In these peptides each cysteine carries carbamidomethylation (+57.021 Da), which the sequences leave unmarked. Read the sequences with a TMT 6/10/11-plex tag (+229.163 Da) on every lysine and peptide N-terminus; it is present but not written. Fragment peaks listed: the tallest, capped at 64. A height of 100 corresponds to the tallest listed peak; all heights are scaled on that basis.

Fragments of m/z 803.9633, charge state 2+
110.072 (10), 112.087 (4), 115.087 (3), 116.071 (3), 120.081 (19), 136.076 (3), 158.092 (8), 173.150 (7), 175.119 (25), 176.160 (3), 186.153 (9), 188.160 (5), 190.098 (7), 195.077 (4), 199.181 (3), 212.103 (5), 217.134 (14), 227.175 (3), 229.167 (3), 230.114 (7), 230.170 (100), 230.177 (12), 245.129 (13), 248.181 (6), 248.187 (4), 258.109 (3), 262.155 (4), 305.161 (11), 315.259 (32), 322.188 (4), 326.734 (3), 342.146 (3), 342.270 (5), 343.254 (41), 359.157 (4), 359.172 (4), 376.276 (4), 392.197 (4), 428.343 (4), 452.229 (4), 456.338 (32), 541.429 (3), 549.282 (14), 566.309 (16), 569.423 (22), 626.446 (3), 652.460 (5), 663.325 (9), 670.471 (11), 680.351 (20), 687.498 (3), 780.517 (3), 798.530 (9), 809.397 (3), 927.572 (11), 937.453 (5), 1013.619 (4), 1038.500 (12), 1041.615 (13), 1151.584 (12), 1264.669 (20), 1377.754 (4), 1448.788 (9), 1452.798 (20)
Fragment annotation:
y1 +R: 175.119
y2 +F: 322.188
y4 +PF: 566.309
y5 +N: 680.351
y6 +E: 809.397
y7 +Q: 937.453
y8 +T: 1038.500
y9 +L: 1151.584
y10 +L: 1264.669
b1 +I: 343.254
b2 +L: 456.338
b3 +L: 569.423
b4 +T: 670.471
b5 +Q: 798.530
b6 +E: 927.572
b7 +N: 1041.615
y1-NH3: 158.092
y2-NH3: 305.161
y3-NH3: 452.229
y4-NH3: 549.282
y5-NH3: 663.325
b4-H2O: 652.460
b5-H2O: 780.517
a1: 315.259
a2: 428.343
a3: 541.429
a7: 1013.619
internal-LL-CO: 199.181
internal-NP: 212.103
internal-PF-CO: 217.134
internal-LL: 227.175
internal-TQ: 230.114
internal-PF: 245.129
internal-QE: 258.109
internal-TQE: 359.157
internal-NPF: 359.172
internal-PFF: 392.197
R-NH3 immonium: 112.087
F immonium: 120.081
intact tag: 230.170
Best hit: ILLTQENPFFR
Certainty: 99%
Modifications: only the fixed ones
Molecular formula: C73[13C]4H120N17[15N]O19
Theoretical neutral mass: 1605.9082 Da
Precursor mass error: +2.4 ppm
Bond coverage: 9 of 10
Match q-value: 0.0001
Source protein: RNA cytosine C(5)-methyltransferase NSUN2 (NSUN2, Q08J23)
Order not fixed by the main ion series: P8-F9

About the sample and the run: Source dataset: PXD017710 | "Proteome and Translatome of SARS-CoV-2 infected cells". The sample comes from Homo sapiens. Conditions of this sample: run type: fraction series; material: cells; fraction: 8. Proteolysis: trypsin. MS instrument: Q Exactive HF | fragmentation: HCD.